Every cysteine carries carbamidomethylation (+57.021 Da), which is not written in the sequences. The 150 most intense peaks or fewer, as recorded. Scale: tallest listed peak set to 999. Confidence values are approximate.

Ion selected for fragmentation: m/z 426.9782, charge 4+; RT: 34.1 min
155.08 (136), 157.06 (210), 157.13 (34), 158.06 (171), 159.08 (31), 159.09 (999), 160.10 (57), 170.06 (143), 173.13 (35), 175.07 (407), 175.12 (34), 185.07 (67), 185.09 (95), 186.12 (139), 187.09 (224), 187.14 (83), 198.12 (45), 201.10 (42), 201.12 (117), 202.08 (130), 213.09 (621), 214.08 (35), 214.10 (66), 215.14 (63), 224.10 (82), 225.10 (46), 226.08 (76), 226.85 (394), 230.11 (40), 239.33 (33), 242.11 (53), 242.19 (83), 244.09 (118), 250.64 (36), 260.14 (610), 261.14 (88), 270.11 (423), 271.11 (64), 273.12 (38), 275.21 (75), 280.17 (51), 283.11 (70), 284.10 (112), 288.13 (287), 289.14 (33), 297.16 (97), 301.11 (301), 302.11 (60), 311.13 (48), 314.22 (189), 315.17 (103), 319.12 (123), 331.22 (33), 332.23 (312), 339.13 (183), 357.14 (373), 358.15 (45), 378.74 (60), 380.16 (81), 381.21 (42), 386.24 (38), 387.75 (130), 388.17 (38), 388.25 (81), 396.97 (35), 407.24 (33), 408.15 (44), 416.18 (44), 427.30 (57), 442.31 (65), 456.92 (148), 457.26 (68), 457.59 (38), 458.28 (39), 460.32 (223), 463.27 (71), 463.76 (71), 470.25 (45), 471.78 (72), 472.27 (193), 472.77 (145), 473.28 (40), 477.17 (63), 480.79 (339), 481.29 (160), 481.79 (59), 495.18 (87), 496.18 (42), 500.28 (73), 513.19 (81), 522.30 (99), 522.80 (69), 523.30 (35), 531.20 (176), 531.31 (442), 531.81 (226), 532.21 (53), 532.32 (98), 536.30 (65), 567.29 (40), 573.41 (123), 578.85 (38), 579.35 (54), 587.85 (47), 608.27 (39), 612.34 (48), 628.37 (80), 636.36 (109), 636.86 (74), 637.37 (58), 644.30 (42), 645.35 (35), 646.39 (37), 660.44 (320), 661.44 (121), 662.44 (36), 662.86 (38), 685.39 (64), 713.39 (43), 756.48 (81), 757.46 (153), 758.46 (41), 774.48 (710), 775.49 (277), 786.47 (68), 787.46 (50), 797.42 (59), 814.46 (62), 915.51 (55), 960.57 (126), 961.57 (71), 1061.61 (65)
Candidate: SSSGPDLTWNSLKGKK - 0.99
Mods: none
Theoretical neutral mass: 1703.8842 Da
Explained intensity: 76%
Backbone bonds with an ion: 12 of 15
Protein: Transferrin (Q9TQW8)
Location: 9-24
Species: Equus caballus
Assignments: 155.08 int GP; 157.06 b(2)-H2O; 159.09 imm. W; 160.10 imm. W isotope; 173.13 int SL-CO; 175.07 b(2); 185.09 int PD-CO; 186.12 int KG; 187.14 int LT-CO; 201.12 int SL; 202.08 int NS; 213.09 int PD; 215.14 int LT; 224.10 int SGP-H2O; 242.11 int SGP; 242.19 int LK; 244.09 b(3)-H2O; 260.14 int TW-CO; 261.14 int TW-CO isotope; 270.11 int GPD; 271.11 int GPD isotope; 275.21 y(2); 288.13 int TW; 289.14 int TW isotope; 297.16 int NSL-H2O; 301.11 b(4)-H2O; 302.11 b(4)-H2O isotope; 314.22 y(3)-H2O; 315.17 int NSL; 319.12 b(4); 332.23 y(3); 357.14 int SGPD; 358.15 int SGPD isotope; 378.74 y(7)-H2O(2+); 387.75 y(7)(2+); 388.25 y(7)(2+) isotope; 416.18 b(5); 427.30 int LKGK; 442.31 y(4)-H2O; 460.32 y(4); 471.78 y(8)-H2O(2+); 472.27 y(8)-NH3(2+); 472.77 y(8)-NH3(2+) isotope; 473.28 y(8)-NH3(2+) 2nd isotope; 480.79 y(8)(2+); 481.29 y(8)(2+) isotope; 481.79 y(8)(2+) 2nd isotope; 513.19 b(6)-H2O; 522.30 y(9)-H2O(2+); 522.80 y(9)-H2O(2+) isotope; 523.30 y(9)-H2O(2+) 2nd isotope; 531.20 b(6); 531.31 y(9)(2+); 531.81 y(9)(2+) isotope; 532.21 b(6) isotope; 532.32 y(9)(2+) 2nd isotope; 573.41 y(5); 578.85 y(10)-H2O(2+); 579.35 y(10)-H2O(2+) isotope; 587.85 y(10)(2+); 636.36 y(11)-H2O(2+); 636.86 y(11)-H2O(2+) isotope; 637.37 y(11)-H2O(2+) 2nd isotope; 644.30 b(7); 660.44 y(6); 661.44 y(6) isotope; 662.44 y(6) 2nd isotope; 756.48 y(7)-H2O; 757.46 y(7)-NH3; 758.46 y(7)-NH3 isotope; 774.48 y(7); 775.49 y(7) isotope; 960.57 y(8); 961.57 y(8) isotope; 1061.61 y(9)

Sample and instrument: The sample derives from Equus caballus. Recorded for this sample: health: non-pregnant; time: day 14 post-ovulation. Enzyme used for proteolysis: trypsin. The data were collected using HCD fragmentation.